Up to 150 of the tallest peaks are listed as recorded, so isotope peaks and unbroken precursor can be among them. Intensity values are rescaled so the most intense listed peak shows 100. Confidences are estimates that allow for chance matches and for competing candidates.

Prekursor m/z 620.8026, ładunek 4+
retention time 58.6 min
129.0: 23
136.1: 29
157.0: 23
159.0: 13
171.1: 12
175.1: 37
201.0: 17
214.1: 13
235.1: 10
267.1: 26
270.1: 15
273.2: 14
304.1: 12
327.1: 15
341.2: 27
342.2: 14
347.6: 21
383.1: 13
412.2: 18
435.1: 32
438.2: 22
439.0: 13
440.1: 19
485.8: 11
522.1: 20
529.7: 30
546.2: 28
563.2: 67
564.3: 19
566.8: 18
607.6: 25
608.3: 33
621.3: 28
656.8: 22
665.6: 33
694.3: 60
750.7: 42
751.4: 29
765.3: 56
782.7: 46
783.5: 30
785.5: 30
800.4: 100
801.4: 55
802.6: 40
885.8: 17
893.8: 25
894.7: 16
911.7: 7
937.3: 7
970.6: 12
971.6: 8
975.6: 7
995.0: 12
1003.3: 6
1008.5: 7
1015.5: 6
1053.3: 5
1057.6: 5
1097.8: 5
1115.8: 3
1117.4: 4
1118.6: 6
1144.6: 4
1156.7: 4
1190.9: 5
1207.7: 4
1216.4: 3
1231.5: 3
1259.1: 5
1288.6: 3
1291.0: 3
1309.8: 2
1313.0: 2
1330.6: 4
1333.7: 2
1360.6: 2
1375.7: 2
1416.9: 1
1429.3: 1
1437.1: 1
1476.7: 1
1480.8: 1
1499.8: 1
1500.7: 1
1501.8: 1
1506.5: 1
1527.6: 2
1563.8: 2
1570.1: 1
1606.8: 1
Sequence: VNDKEVSDRISSLGSQAMQMER (prob. 99%)
Mods: none
Bonds covered: 12 of 21
Protein's organism: Mus musculus
Order not fixed by the main ion series: D3-R9, L13-G14, S15-Q16
Fragment annotation: 175.1 y1, 304.1 y2, 435.1 y3, 563.2 y4, 694.3 y5, 347.6 y5 2+, 765.3 y6, 383.1 y6 2+, 1190.9 y21 2+, 214.1 b2, 522.1 b9 2+, 1156.7 b10, 1330.6 b12, 665.6 b12 2+, 1500.7 b14, 750.7 b14 2+, 893.8 b17 2+, 157.0 y1-H2O, 546.2 y4-NH3, 1003.3 y18-H2O 2+, 440.1 b4-NH3, 656.8 b12-H2O 2+, 785.5 b15-H2O 2+, 1144.6 b21-H2O 2+, 1015.5 a9, 564.3 y4 isotope, 1501.8 b14 isotope

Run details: The biological source of the sample is Mus musculus. The study seeks binding partners of the synaptic protein CTNND2 (delta-catenin) in developing synapses. Synaptic membrane fractions from postnatal day 15 mouse brains were immunoprecipitated with an anti-CTNND2 antibody or control rabbit IgG, and the bound proteins were identified by LC-MS/MS. Experimental condition: strain: Swiss; material: brain synaptic membrane fraction; time: postnatal day 15. The proteins had been digested by trypsin. MS2 spectra: HCD, acquired on Orbitrap Fusion. MS2 resolution: low (0.5 m/z tolerance).